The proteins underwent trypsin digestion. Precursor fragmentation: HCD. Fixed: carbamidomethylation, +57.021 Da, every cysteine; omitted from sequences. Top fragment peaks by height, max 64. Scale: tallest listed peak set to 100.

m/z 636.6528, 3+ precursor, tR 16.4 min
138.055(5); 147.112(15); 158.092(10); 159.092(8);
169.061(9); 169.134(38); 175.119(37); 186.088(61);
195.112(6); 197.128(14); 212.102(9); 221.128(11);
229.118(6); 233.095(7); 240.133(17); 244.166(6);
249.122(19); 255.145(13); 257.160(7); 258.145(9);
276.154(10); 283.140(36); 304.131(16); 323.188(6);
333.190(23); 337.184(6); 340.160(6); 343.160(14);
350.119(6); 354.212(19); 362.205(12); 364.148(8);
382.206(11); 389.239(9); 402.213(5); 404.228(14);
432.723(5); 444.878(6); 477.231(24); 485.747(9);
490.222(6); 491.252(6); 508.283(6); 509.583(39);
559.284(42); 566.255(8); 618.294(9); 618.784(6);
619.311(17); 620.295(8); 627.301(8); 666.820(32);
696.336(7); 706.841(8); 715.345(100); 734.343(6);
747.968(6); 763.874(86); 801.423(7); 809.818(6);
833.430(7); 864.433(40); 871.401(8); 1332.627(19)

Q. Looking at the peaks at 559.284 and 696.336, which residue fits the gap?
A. A residue mass of 137.059, that of histidine (H), matches the observed gap of 137.052.

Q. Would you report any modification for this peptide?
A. None to report.

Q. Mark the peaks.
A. 175.119 [y1 +R]; 333.190 [y3 +SA]; 559.284 [y5 +PE]; 696.336 [y6 +H]; 864.433 [y8 +PA]; 432.723 [y8²⁺]; 618.294 [y11²⁺ +NQE]; 1332.627 [y12 +P]; 666.820 [y12²⁺]; 715.345 [y13²⁺ +P]; 763.874 [y14²⁺ +P]; 186.088 [b2 +AN]; 283.140 [b3 +P]; 382.206 [b4 +V]; 340.160 [y6-NH3²⁺]; 169.061 [b2-NH3]; 158.092 [a2]; 255.145 [a3]; 354.212 [a4]; 169.134 [int PV-CO]; 195.112 [int PP]; 197.128 [int PV]; 212.102 [int NP]; 566.255 [int PPNQE]

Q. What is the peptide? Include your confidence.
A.
* ANPVPPPNQEPAHPESAR, probability 99%

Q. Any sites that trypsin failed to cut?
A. No missed cleavages.

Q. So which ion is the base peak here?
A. m/z 715.345 is assigned as y13²⁺, that is, the last 13 residues (PPNQEPAHPESAR), charge 2+.

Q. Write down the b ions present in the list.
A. b2, b3 and b4.

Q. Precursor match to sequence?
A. +4.2 ppm, based on a calculated m/z of 636.6501.